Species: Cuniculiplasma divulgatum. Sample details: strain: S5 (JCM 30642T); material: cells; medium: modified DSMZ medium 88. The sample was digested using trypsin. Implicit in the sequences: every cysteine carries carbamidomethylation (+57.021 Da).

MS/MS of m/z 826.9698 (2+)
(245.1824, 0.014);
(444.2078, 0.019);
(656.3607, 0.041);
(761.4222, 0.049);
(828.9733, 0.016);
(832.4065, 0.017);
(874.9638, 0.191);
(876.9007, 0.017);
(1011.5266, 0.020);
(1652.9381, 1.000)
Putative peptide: ITSRPGQDGVINAVLL
Match confidence: 60%
Not ruled out: anything else 40%
Precursor neutral mass: 1651.925 Da
Annotation: {"245.1824": "y2", "761.4222": "b15^2", "1011.5266": "b10", "1652.9381": "p"}